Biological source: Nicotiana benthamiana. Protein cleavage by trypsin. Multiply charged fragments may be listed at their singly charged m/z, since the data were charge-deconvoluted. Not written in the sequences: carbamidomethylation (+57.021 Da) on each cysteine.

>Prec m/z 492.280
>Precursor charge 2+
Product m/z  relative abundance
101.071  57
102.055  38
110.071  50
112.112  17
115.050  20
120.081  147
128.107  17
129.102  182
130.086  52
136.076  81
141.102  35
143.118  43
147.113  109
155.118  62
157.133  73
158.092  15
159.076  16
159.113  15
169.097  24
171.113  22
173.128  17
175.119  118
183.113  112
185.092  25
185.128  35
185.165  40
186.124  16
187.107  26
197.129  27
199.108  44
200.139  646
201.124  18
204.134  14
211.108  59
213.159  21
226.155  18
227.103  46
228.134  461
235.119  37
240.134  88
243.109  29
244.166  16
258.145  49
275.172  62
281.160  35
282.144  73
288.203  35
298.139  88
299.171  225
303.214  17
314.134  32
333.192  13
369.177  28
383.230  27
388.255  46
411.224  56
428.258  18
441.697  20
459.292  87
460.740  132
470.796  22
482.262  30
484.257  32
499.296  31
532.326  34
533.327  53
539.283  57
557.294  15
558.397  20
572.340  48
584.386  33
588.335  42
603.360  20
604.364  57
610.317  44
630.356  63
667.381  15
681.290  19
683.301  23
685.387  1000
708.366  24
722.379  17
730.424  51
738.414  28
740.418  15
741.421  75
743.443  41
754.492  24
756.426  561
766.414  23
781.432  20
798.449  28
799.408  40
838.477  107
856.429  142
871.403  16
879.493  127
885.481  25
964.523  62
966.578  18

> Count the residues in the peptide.
The peptide has 9 residues.

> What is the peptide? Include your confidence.
1. NLAPEALQK	99%

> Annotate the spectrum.
101.071 [imm(Q)] | 102.055 [imm(E)] | 129.102 [y1-18] | 130.086 [y1-17] | 141.102 [internal AP-28] | 147.113 [y1] | 157.133 [internal LA-28] | 169.097 [internal AP] | 185.128 [internal LA] | 199.108 [internal PE-28] | 200.139 [a2] | 211.108 [b2-17] | 227.103 [internal PE] | 228.134 [b2] | 258.145 [y2-17] | 275.172 [y2] | 281.160 [b3-18] | 282.144 [b3-17] | 298.139 [internal APE] | 299.171 [b3] | 369.177 [internal APEA] | 388.255 [y3] | 411.224 [internal LAPE] | 459.292 [y4] | 539.283 [internal PEALQ] | 588.335 [y5] | 667.381 [y6-18] | 685.387 [y6] | 738.414 [y7-18] | 756.426 [y7]

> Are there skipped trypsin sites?
Count: 0.

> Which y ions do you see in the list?
y1, y2, y3, y4, y5, y6 and y7.

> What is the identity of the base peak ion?
m/z 685.387: y6, the last 6 residues (PEALQK), charge 1+.